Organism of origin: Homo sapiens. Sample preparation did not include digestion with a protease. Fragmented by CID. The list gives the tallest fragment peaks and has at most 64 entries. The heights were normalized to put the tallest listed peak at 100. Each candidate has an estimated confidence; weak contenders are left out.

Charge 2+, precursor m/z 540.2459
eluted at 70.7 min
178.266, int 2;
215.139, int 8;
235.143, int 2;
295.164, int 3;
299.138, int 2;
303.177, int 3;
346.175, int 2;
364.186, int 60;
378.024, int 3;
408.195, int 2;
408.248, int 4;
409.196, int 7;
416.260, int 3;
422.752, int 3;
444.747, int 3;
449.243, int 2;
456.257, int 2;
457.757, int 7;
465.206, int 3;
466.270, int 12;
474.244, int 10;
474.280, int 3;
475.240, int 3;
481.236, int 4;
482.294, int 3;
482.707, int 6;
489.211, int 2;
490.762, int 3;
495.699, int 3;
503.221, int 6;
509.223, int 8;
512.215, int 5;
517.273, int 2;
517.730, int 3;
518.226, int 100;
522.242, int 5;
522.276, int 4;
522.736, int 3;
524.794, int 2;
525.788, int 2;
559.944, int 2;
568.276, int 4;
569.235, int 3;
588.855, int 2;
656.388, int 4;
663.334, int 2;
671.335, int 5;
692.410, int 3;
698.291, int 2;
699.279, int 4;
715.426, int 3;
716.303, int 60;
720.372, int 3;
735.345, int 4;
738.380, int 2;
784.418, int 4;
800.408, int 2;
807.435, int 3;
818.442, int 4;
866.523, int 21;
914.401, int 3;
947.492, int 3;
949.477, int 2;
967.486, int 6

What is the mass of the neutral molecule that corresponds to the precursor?
A neutral mass of 1078.477 Da follows from (m/z − 1.00728) × 2.

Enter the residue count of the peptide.
Number of residues: 9.

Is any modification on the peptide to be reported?
No, none to report.

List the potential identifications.
YYGQGFPTF [near certain]

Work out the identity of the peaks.
y(3) 364.186 | y(5) 568.276 | b(4) 512.215 | b(5) 569.235 | b(6) 716.303 | b(8) 914.401 | y(3)-H2O 346.175 | y(7)-H2O 735.345 | b(6)-H2O 698.291 | b(6)-NH3 699.279 | a(2) 299.138